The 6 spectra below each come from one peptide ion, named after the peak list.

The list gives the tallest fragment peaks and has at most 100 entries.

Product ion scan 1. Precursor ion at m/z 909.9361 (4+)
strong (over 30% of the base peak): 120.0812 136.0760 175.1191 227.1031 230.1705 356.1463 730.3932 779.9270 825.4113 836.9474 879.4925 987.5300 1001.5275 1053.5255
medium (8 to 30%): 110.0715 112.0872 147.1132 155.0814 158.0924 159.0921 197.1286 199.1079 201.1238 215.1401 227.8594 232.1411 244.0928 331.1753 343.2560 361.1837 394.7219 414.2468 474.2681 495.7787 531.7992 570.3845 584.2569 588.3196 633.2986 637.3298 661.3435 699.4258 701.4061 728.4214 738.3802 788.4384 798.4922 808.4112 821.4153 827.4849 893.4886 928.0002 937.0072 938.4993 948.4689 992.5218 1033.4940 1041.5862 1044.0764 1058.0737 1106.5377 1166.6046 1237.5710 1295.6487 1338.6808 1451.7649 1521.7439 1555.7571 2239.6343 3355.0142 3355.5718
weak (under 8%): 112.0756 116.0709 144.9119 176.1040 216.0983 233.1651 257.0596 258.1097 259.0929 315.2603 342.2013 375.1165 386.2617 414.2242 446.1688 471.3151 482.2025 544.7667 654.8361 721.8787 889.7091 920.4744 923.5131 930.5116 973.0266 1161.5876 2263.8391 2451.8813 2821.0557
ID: (tmt)-GVDSISC(cam)TGMATIC(cam)NMGAEIGATTSLFPFNQR isolated at M+1 [0.90]
Calculated mass: 3634.7091 Da
Cleavages seen: 12 of 31
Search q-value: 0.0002
Fragment matches: 120.0812 [immonium F]; 230.1705 [whole tag]; 175.1191 [y1]; 701.4061 [b5]; 661.3435 [y5]; 1106.5377 [b9]; 1338.6808 [y12]; 808.4112 [y6]; 588.3196 [b4]; 788.4384 [b6]; 948.4689 [b7]; 112.0872 [immonium R-NH3]; 1451.7649 [y13]; 158.0924 [y1-NH3]; 331.1753 [y5^2]; 1237.5710 [b10]; 920.4744 [a7]; 386.2617 [b2]

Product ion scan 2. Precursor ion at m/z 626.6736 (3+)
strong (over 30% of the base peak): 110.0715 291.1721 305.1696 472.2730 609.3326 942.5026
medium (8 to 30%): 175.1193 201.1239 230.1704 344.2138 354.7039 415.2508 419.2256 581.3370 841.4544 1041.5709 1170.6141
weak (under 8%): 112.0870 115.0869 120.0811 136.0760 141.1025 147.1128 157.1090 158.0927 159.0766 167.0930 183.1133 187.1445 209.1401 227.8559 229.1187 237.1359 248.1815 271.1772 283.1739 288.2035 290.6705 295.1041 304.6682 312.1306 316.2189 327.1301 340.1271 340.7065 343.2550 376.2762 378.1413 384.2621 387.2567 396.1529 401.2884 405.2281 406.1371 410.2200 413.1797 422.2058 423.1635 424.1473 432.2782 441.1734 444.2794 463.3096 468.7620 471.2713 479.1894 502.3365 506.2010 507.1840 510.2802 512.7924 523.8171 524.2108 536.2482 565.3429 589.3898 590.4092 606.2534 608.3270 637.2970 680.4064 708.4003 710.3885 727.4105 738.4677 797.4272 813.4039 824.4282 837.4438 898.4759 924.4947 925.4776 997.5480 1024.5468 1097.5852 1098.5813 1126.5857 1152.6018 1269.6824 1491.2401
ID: (tmt)-NAGHVEVTND(-h2o)GATILR [0.85]
Calculated mass: 1876.9958 Da
Cleavages seen: 13 of 15
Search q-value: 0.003
Fragment matches: 110.0715 [immonium H]; 472.2730 [b3]; 305.1696 [b4^2]; 609.3326 [b4]; 942.5026 [y9]; 419.2256 [b6^2]; 1041.5709 [y10]; 175.1193 [y1]; 581.3370 [a4]; 1170.6141 [y11]; 841.4544 [y8]; 230.1704 [whole tag]; 354.7039 [b5^2]; 415.2508 [b2]; 344.2138 [b1]; 201.1239 [VT internal]; 727.4105 [y7]; 229.1187 [VE internal]; 1152.6018 [y11-H2O]; 824.4282 [y8-NH3]; 288.2035 [y2]; 502.3365 [y4]; 1269.6824 [y12]; 444.2794 [a3]; 387.2567 [a2]; 271.1772 [y2-NH3]; 837.4438 [b6]; 158.0927 [y1-NH3]; 708.4003 [b5]; 183.1133 [VT-H2O internal]; 925.4776 [y9-NH3]; 401.2884 [y3]; 924.4947 [y9-H2O]; 468.7620 [b7^2]; 1024.5468 [y10-NH3]; 316.2189 [a1]; 327.1301 [D(-h2o)GAT internal]; 680.4064 [a5]; 510.2802 [b8-H2O^2]; 157.1090 [y1-H2O]; 112.0870 [immonium R-NH3]; 384.2621 [y3-NH3]; 237.1359 [HV internal]; 209.1401 [HV-CO internal]; 410.2200 [b6-H2O^2]; 340.1271 [ND(-h2o)GA internal]; 710.3885 [y7-NH3]

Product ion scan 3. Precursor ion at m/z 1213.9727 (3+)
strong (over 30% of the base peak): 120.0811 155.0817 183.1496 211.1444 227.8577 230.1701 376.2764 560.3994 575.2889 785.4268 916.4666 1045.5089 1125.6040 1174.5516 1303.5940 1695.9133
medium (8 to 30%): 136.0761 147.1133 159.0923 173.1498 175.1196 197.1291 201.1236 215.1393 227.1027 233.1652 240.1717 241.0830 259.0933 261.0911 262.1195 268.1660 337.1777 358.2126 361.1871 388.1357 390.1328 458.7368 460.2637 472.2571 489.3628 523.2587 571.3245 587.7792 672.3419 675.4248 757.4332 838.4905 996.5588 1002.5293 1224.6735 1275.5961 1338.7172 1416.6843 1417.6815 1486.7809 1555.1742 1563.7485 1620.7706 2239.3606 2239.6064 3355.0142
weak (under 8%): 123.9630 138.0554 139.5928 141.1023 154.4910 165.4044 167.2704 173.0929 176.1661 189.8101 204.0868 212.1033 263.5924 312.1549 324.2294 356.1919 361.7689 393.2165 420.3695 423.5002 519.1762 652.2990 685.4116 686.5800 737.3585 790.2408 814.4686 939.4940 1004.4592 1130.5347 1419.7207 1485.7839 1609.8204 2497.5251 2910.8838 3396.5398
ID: (tmt)-ETDPIMEEEIFGPILPIFNVESAYDAIK(tmt) isolated at M+1 [0.99]
Calculated mass: 3637.8883 Da
Cleavages seen: 22 of 27
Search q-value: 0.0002
Fragment matches: 575.2889 [b3]; 785.4268 [b5]; 183.1496 [PI-CO internal]; 1303.5940 [b9]; 376.2764 [y1]; 916.4666 [b6]; 560.3994 [y3]; 211.1444 [PI internal]; 120.0811 [immonium F]; 230.1701 [whole tag]; 155.0817 [GP internal]; 1695.9133 [y13]; 1125.6040 [y8]; 1045.5089 [b7]; 1174.5516 [b8]; 675.4248 [y4]; 1417.6815 [b10 iso1]; 838.4905 [y5]; 1416.6843 [b10]; 259.0933 [EE internal]; 996.5588 [y7]; 261.0911 [ME internal]; 1563.7485 [b11]; 136.0761 [immonium Y]; 268.1660 [GPI internal]; 757.4332 [a5]; 472.2571 [PIFN internal]; 672.3419 [b4]; 241.0830 [EE-H2O internal]; 262.1195 [FN internal]; 489.3628 [y2]; 1620.7706 [b12]; 1224.6735 [y9]; 1338.7172 [y10]; 1275.5961 [a9]; 571.3245 [PIFNV internal]; 358.2126 [PIF internal]; 388.1357 [EEE internal]; 390.1328 [MEE internal]; 1486.7809 [y11 iso1]; 460.2637 [b2]; 361.1871 [FNV internal]; 1485.7839 [y11]; 519.1762 [MEEE internal]; 324.2294 [PIL internal]

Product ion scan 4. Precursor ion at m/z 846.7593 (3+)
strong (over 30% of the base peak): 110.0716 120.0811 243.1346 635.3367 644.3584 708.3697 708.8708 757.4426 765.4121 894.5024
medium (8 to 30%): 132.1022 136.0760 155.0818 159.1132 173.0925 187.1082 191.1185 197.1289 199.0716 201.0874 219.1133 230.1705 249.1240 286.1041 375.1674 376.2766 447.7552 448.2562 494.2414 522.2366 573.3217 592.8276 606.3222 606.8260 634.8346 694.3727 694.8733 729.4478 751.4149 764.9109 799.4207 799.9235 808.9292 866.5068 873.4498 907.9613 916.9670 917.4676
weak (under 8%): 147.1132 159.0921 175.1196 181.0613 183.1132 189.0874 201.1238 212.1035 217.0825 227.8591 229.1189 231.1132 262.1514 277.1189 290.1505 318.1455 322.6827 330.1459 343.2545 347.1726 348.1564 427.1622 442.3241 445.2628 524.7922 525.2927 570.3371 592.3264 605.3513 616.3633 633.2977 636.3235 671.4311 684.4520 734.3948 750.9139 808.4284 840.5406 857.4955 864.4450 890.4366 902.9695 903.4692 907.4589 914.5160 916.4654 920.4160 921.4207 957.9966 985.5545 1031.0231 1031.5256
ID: (tmt)-SGAQAIHPGYGFLSESVEFAEL [0.99]
Calculated mass: 2537.2641 Da
Cleavages seen: 13 of 21
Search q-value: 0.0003
Fragment matches: 120.0811 [immonium F]; 757.4426 [b6]; 708.8708 [b12^2 iso1]; 894.5024 [b7]; 644.3584 [b5]; 110.0716 [immonium H]; 708.3697 [b12^2]; 243.1346 [y2-H2O]; 201.0874 [AE internal]; 230.1705 [whole tag]; 136.0760 [immonium Y]; 634.8346 [b11^2]; 187.1082 [SV internal]; 573.3217 [b4]; 173.0925 [AE-CO internal]; 132.1022 [y1]; 191.1185 [FA-CO internal]; 764.9109 [b13^2]; 606.8260 [b10^2 iso1]; 866.5068 [a7]; 448.2562 [b7^2 iso1]; 155.0818 [PG internal]; 375.1674 [PGYG internal]; 799.4207 [b14-H2O^2]; 447.7552 [b7^2]; 219.1133 [FA internal]; 522.2366 [PGYGF internal]; 199.0716 [SE-H2O internal]; 159.1132 [SV-CO internal]; 606.3222 [b10^2]; 249.1240 [EF-CO internal]; 729.4478 [a6]; 525.2927 [b9^2 iso1]; 217.0825 [SE internal]; 524.7922 [b9^2]; 907.4589 [b16-H2O^2]; 616.3633 [a5]; 277.1189 [EF internal]; 445.2628 [b3]; 318.1455 [PGY internal]; 201.1238 [LS internal]; 229.1189 [VE internal]; 808.4284 [b14^2]; 183.1132 [LS-H2O internal]; 348.1564 [EFA internal]; 916.4654 [b16^2]; 189.0874 [SE-CO internal]; 330.1459 [EFA-H2O internal]

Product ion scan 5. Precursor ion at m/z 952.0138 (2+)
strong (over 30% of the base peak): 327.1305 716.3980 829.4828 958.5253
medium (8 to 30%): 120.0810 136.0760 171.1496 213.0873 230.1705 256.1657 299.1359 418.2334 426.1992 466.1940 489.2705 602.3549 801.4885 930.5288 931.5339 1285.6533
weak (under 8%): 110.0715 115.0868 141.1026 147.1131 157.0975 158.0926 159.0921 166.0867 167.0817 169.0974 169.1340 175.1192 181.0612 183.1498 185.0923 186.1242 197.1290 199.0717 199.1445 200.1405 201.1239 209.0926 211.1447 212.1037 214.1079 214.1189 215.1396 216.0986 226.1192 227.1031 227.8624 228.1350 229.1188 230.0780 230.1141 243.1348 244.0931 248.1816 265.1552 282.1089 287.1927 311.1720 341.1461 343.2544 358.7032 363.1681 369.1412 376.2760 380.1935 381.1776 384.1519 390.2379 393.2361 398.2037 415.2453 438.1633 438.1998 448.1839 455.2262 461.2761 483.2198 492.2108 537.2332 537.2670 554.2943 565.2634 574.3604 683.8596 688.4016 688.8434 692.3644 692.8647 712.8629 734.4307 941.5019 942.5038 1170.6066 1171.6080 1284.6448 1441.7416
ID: (tmt)-GMALNLEPDNVGVVVF [0.99]
Calculated mass: 1902.0124 Da
Cleavages seen: 11 of 15
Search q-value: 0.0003
Fragment matches: 958.5253 [b7]; 716.3980 [b5]; 327.1305 [PDN internal]; 829.4828 [b6]; 489.2705 [b3]; 602.3549 [b4]; 230.1705 [whole tag]; 120.0810 [immonium F]; 931.5339 [a7 iso1]; 426.1992 [PDNV internal]; 930.5288 [a7]; 256.1657 [VGV internal]; 418.2334 [b2]; 801.4885 [a6]; 483.2198 [PDNVG internal]; 688.4016 [a5]; 942.5038 [b7-NH3 iso1]; 941.5019 [b7-NH3]; 390.2379 [a2]; 1171.6080 [b9 iso1]; 1170.6066 [b9]; 166.0867 [y1]; 265.1552 [y2]; 574.3604 [a4]; 1284.6448 [b10]; 287.1927 [b1]; 461.2761 [a3]

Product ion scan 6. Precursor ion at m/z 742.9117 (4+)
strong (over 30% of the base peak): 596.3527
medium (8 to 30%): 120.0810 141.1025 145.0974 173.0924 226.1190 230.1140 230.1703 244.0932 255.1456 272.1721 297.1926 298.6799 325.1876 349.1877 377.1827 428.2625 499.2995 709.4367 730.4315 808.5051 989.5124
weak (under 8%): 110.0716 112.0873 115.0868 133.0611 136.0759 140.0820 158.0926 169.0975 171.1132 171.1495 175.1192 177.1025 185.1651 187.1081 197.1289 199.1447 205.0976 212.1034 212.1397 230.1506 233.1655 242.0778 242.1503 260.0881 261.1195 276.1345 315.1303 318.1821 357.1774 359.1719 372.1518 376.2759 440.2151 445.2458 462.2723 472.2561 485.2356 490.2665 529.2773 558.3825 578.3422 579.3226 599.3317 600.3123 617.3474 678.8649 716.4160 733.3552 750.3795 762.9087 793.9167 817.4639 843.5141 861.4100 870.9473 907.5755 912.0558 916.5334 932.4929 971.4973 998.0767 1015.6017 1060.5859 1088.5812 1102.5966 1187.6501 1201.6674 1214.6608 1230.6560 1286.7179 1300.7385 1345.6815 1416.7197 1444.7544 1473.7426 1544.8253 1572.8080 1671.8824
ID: TAGFIGADQLGDSLK(tmt)GSDVVVIPAGVPR [0.99]
Calculated mass: 2967.6232 Da
Cleavages seen: 16 of 27
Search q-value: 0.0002
Fragment matches: 596.3527 [y6]; 298.6799 [y6^2]; 255.1456 [y2-NH3]; 499.2995 [y5]; 230.1140 [b3]; 349.1877 [a4]; 428.2625 [y4]; 173.0924 [b2]; 120.0810 [immonium F]; 377.1827 [b4]; 709.4367 [y7]; 226.1190 [PAG internal]; 808.5051 [y8]; 145.0974 [a2]; 230.1703 [whole tag]; 272.1721 [y2]; 325.1876 [PAGV internal]; 244.0932 [DQ internal]; 141.1025 [PA-CO internal]; 169.0975 [PA internal]; 617.3474 [K(tmt)GSD internal]; 175.1192 [y1]; 177.1025 [GF-CO internal]; 357.1774 [DQL internal]; 907.5755 [y9]; 490.2665 [b5]; 462.2723 [a5]; 205.0976 [GF internal]; 861.4100 [b9]; 276.1345 [AGF internal]; 472.2561 [b5-H2O]; 359.1719 [b4-H2O]; 158.0926 [y1-NH3]; 212.1034 [b3-H2O]; 171.1495 [VV-CO internal]; 998.0767 [y18^2]; 579.3226 [y6-NH3]; 558.3825 [SLK(tmt) internal]; 242.0778 [GDS-H2O internal]; 372.1518 [GADQ internal]; 529.2773 [b6-H2O]; 199.1447 [VV internal]; 733.3552 [b8]; 197.1289 [VP internal]; 171.1132 [IG internal]; 260.0881 [GDS internal]; 600.3123 [b7-H2O]; 242.1503 [QL internal]; 318.1821 [GFI internal]; 912.0558 [y16^2]; 112.0873 [immonium R-NH3]; 315.1303 [ADQ internal]

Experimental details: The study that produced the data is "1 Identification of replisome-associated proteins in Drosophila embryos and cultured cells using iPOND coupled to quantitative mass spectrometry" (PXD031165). Sample from Drosophila melanogaster. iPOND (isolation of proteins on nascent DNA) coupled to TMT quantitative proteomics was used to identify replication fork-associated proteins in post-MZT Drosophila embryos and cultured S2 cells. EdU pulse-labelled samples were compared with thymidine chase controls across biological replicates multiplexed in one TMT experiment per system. Experimental condition: extract: iPOND streptavidin pull-down of EdU-labelled nascent chromatin; multiplexed conditions: EdU pulse and thymidine chase replicates. Proteins were cut into peptides with trypsin. Frag. method: HCD.